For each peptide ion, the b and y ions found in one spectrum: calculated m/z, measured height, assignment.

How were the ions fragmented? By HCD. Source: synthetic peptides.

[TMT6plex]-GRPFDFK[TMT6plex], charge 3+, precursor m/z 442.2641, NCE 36
222.150 20 = b2++ | 270.676 2 = b3++ | 344.211 4 = b4++ |
376.276 51 = y1 | 401.724 100 = b5++ | 441.750 5 = y5++ |
443.293 6 = b2 | 475.258 4 = b6++ | 519.800 1 = y6++ |
523.344 95 = y2 | 638.371 42 = y3 | 687.414 2 = b4 |
802.441 9 = b5 | 882.492 21 = y5 | 949.509 2 = b6

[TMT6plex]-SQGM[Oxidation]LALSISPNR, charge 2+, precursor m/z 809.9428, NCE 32
175.119 87 = y1 | 317.202 100 = b1 | 386.215 67 = y3 |
445.261 80 = b2 | 473.247 73 = y4 | 502.282 33 = b3 |
586.331 33 = y5 | 649.318 27 = b4 | 673.363 67 = y6 |
762.402 27 = b5 | 786.447 60 = y7 | 833.439 40 = b6 |
857.484 80 = y8 | 946.523 33 = b7 | 970.568 67 = y9 |
1033.555 33 = b8 | 1146.639 27 = b9 | 1174.625 20 = y11 |
1233.671 33 = b10 | 1302.683 20 = y12 | 1444.767 20 = b12

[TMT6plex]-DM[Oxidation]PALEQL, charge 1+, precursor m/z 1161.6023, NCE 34
260.160 5 = y2 | 345.197 100 = b1 | 389.203 2 = y3 |
492.233 33 = b2 | 502.287 1 = y4 | 589.285 5 = b3 |
660.322 20 = b4 | 670.377 11 = y6 | 773.406 11 = b5 |
902.449 10 = b6 | 1030.508 4 = b7

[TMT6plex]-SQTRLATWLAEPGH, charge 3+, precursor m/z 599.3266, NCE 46
156.077 100 = y1 | 213.098 31 = y2 | 310.151 16 = y3 |
317.202 3 = b1 | 351.708 5 = b4++ | 443.769 3 = b6++ |
445.261 5 = b2 | 494.293 12 = b7++ | 546.308 3 = b3 |
587.333 27 = b8++ | 643.875 18 = b9++ | 679.393 6 = b10++ |
987.578 6 = b7 | 1173.658 2 = b8 | 1286.742 2 = b9

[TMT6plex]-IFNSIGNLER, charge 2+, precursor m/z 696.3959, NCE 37
175.119 100 = y1 | 304.162 7 = y2 | 343.254 71 = b1 |
417.246 8 = y3 | 490.323 22 = b2 | 531.289 4 = y4 |
588.310 19 = y5 | 604.366 29 = b3 | 691.398 60 = b4 |
701.394 13 = y6 | 788.426 17 = y7 | 804.482 21 = b5 |
861.503 26 = b6 | 902.469 26 = y8 | 975.546 44 = b7 |
1049.537 77 = y9 | 1088.630 9 = b8 | 1217.673 21 = b9

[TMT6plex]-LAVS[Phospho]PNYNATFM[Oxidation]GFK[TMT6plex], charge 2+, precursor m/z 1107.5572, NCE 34
343.254 79 = b1 | 376.276 62 = y1 | 414.291 100 = b2 |
513.360 60 = b3 | 523.344 15 = y2 | 580.366 45 = y3 |
680.358 2 = b4 | 727.401 8 = y4 | 874.469 11 = y5 |
891.454 4 = b6 | 975.517 10 = y6 | 1046.554 8 = y7 |
1160.597 8 = y8 | 1168.560 4 = b8 | 1323.661 4 = y9 |
1534.756 17 = y11

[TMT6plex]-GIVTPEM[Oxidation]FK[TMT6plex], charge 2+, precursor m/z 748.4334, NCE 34
287.192 31 = b1 | 376.276 28 = y1 | 400.276 81 = b2 |
448.741 4 = y5++ | 499.344 87 = b3 | 523.344 18 = y2 |
600.392 100 = b4 | 670.380 10 = y3 | 826.487 18 = b6 |
896.475 42 = y5 | 973.523 5 = b7 | 997.523 20 = y6 |
1096.591 12 = y7 | 1120.591 4 = b8

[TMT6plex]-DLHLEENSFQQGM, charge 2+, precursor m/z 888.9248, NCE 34
150.058 37 = y1 | 207.080 25 = y2 | 335.138 27 = y3 |
345.197 66 = b1 | 458.281 60 = b2 | 463.197 2 = y4 |
483.758 63 = b6++ | 540.780 48 = b7++ | 584.296 39 = b8++ |
595.340 100 = b3 | 657.830 6 = b9++ | 708.424 34 = b4 |
721.859 5 = b10++ | 785.889 1 = b11++ | 837.467 24 = b5 |
966.509 12 = b6 | 1080.552 11 = b7 | 1167.584 6 = b8 |
1314.653 3 = b9 | 1442.711 1 = b10

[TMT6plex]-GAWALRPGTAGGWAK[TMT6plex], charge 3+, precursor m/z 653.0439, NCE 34
287.192 29 = b1 | 317.200 8 = y3++ | 358.229 42 = b2 |
376.276 100 = y1 | 442.769 100 = b6++ | 447.313 58 = y2 |
537.301 38 = y9++ | 544.308 29 = b3 | 570.330 8 = b9++ |
615.345 79 = b4 | 633.392 33 = y3 | 634.359 33 = b11++ |
662.870 8 = b12++ | 671.893 12 = y11++ | 690.414 25 = y4 |
707.412 25 = y12++ | 728.429 33 = b5 | 747.435 50 = y5 |
755.909 12 = b13++ | 791.428 29 = b14++ | 800.451 54 = y13++ |
818.472 33 = y6 | 835.970 17 = y14++ | 884.530 12 = b6 |
1073.594 50 = y9

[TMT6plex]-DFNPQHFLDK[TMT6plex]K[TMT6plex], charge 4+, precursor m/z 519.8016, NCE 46
345.197 50 = b1 | 367.270 24 = y2++ | 376.276 14 = y1 |
415.929 2 = y6+++ | 424.784 9 = y3++ | 481.326 24 = y4++ |
484.743 1 = b6++ | 492.266 46 = b2 | 554.860 32 = y5++ |
606.308 100 = b3 | 623.390 10 = y6++ | 703.361 7 = b4 |
831.420 14 = b5 | 848.561 2 = y3 | 961.645 3 = y4 |
1108.713 2 = y5

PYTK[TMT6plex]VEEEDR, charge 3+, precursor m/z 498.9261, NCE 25
175.119 8 = y1 | 261.123 17 = b2 | 290.146 6 = y2 |
360.218 38 = b4++ | 362.171 5 = b3 | 409.752 21 = b5++ |
419.188 3 = y3 | 474.274 11 = b6++ | 538.795 3 = b7++ |
548.231 17 = y4 | 567.304 21 = y7++ | 603.316 3 = b8++ |
617.827 100 = y8++ | 660.830 6 = b9++ | 677.274 29 = y5 |
699.359 50 = y9++ | 776.342 20 = y6

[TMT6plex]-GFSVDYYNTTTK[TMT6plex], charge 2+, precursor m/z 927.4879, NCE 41
287.192 30 = b1 | 376.276 31 = y1 | 434.260 24 = b2 |
477.323 21 = y2 | 521.292 41 = b3 | 578.371 14 = y3 |
620.361 13 = b4 | 679.419 11 = y4 | 735.387 100 = b5 |
793.462 10 = y5 | 898.451 22 = b6 | 956.525 7 = y6 |
1061.514 9 = b7 | 1119.588 6 = y7 | 1175.557 9 = b8 |
1234.615 2 = y8 | 1276.605 2 = b9 | 1333.684 1 = y9

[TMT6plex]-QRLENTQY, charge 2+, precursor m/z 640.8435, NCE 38
182.081 18 = y1 | 310.140 10 = y2 | 358.229 13 = b1 |
378.732 41 = b4++ | 411.187 3 = y3 | 435.753 34 = b5++ |
486.277 42 = b6++ | 550.307 100 = b7++ | 627.414 4 = b3 |
756.457 12 = b4 | 870.500 16 = b5 | 923.458 6 = y7 |
971.547 14 = b6 | 1099.606 6 = b7